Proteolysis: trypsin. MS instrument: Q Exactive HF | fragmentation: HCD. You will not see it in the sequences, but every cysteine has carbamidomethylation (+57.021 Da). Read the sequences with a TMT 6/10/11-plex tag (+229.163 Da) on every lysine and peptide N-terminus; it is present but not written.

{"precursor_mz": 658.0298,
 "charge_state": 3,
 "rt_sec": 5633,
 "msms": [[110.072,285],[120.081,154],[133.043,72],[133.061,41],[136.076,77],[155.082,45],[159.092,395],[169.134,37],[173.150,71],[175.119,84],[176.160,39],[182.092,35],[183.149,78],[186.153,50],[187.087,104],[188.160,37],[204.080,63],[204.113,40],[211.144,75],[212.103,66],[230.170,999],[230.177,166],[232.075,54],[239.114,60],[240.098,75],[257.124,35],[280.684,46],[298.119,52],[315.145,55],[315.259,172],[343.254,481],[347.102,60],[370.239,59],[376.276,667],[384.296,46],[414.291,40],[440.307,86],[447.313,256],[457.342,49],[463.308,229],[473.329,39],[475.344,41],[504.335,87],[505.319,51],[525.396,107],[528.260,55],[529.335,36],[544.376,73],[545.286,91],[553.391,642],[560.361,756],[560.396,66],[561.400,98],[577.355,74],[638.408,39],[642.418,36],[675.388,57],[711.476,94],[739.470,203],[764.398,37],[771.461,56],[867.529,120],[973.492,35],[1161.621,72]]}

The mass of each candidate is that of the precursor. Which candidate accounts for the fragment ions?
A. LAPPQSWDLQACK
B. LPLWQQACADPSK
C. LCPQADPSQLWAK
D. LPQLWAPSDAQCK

(B)
The matched b and y ions number 3 for A, 10 for B, 3 for C and 4 for D.

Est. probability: 0.99
Matched peaks:
  376.28 y1
  463.31 y2
  560.36 y3
  280.68 y3^2
  675.39 y4
  343.25 b1
  440.31 b2
  553.39 b3
  739.47 b4
  867.53 b5
  315.26 a1
  525.40 a3
  711.48 a4
  183.15 internal PL-CO
  204.08 internal AC-CO
  211.14 internal PL
  232.08 internal AC
  257.12 internal QQ
  315.15 internal WQ
  347.10 internal CAD
  133.04 Imm-C(cam)
  159.09 Imm-W
  230.17 intact tag